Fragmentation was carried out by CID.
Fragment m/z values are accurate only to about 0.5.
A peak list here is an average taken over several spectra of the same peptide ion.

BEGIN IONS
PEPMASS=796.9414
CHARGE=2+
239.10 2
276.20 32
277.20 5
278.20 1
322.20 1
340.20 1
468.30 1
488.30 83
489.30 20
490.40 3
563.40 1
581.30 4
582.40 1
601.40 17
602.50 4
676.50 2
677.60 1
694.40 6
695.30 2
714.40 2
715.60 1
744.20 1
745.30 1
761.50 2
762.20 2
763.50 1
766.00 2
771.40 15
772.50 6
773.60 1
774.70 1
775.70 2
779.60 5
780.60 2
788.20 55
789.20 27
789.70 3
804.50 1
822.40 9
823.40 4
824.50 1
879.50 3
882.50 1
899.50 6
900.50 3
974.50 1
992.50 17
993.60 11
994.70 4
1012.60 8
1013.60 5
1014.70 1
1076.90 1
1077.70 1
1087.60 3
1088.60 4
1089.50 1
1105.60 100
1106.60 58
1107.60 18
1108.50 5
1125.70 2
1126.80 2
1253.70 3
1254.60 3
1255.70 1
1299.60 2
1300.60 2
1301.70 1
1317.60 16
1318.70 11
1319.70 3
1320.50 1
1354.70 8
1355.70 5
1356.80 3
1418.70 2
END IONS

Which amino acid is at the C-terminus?
Arginine, R.

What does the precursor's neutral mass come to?
1591.868 Da. Working: subtract the proton mass 1.00728 from the m/z, then multiply by 2.

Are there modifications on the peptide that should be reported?
No.

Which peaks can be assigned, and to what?
y2 +TR 276.20
y4 +PD 488.30
y5 +I 601.40
y6 +L 714.40
y7 +G 771.40
y8 +Q 899.50
y9 +L 1012.60
y10 +I 1125.70
y11 +Q 1253.70
y12 +T 1354.70
b2 +TH 239.10
b5 +TQI 581.30
b6 +L 694.40
b7 +Q 822.40
b8 +G 879.50
b9 +L 992.50
b10 +I 1105.60
b12 +PD 1317.60
b13 +T 1418.70
b10-H2O 1087.60
b10-NH3 1088.60
precursor-H2O++ 788.20
y4 isotope 489.30
b5 isotope 582.40
y5 isotope 602.50
b6 isotope 695.30
y6 isotope 715.60
y7 isotope 772.50
b7 isotope 823.40
y8 isotope 900.50
b9 isotope 993.60
y9 isotope 1013.60
b10-NH3 isotope 1089.50
b10 isotope 1106.60
y10 isotope 1126.80
y11 isotope 1254.60
b12 isotope 1318.70
y12 isotope 1355.70

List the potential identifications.
THTQILQGLIPDTR [very high, 99%]